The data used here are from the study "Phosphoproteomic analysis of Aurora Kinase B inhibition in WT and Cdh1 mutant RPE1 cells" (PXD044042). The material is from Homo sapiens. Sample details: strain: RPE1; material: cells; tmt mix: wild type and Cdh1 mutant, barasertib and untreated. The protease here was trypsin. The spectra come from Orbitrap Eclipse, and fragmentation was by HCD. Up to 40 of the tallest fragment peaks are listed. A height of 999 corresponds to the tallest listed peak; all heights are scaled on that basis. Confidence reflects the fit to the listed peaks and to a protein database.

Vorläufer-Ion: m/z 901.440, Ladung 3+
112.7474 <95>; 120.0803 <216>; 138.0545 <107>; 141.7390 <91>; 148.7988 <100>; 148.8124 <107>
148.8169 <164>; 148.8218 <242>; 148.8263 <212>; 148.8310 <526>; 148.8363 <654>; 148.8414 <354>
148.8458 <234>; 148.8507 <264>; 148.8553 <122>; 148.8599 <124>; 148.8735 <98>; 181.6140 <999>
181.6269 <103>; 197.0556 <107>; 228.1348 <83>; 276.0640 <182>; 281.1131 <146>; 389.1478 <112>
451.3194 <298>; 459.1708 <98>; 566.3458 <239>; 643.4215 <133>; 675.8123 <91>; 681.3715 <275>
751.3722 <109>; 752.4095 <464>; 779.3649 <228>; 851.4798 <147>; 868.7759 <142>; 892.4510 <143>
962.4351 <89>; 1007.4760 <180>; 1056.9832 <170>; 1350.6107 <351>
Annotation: 451.3194 y1 +K(tmtpro); 566.3458 y2 +D; 681.3715 y3 +D; 752.4095 y4 +A; 851.4798 y5 +V; 779.3649 b8; 892.4510 b9 +L; 1007.4760 b10 +D; 1350.6107 b13 +LDD; 675.8123 b13++; 751.3722 a8; 228.1348 int. GGI; 389.1478 int. LC(cam)D; 459.1708 int. DLDD
Best candidate: LEHGDGGILDLDDILC(cam)DVADDK(tmtpro)
Match probability: 0.90
Molecular formula: C108[13C]7H185N27[15N]2O43S | Theoretical neutral mass: 2701.3077 Da | Explained intensity: 33% | Backbone bonds with an ion: 9 of 21 | From protein: Partitioning defective 3 homolog (PARD3, Q8TEW0) | Species: Homo sapiens | Precursor neutral mass: 2701.298 Da